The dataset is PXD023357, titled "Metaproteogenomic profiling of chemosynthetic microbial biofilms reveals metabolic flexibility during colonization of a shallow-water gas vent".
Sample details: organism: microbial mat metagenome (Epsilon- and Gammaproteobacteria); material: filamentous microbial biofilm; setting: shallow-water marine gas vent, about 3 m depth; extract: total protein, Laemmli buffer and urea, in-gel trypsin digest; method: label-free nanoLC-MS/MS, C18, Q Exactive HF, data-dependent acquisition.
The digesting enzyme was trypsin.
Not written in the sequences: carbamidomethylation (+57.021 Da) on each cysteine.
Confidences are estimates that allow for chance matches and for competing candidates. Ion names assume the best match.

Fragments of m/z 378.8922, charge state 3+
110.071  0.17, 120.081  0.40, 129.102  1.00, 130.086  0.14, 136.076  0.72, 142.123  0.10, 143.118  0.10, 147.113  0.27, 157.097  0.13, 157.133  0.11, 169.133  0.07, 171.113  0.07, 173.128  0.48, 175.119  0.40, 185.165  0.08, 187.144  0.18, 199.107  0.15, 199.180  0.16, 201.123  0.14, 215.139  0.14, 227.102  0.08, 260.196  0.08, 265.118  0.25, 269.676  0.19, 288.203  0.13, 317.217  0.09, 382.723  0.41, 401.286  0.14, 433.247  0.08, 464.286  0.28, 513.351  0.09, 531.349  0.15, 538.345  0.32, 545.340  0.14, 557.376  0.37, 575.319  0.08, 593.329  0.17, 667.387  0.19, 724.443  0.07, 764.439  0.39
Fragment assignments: {"y1 +R": 175.119, "y2 +I": 288.203, "y3 +I": 401.286, "y4 +H": 538.345, "y4++": 269.676, "y5 +E": 667.387, "y6 +P": 764.439, "y6++": 382.723, "y7++ +T": 433.247, "b2 +GV": 157.097, "a2": 129.102, "int TP-CO": 171.113, "int LT-CO": 187.144, "int TP": 199.107, "int LT": 215.139, "int PE": 227.102, "H immonium": 110.071}
Potential peptides:
1) GVLTPEHIIR | very strong, 99%
Precursor error: -0.8 ppm
Explained intensity: 48%
Backbone bonds with an ion: 8 of 9
Observed mass: 1133.655 Da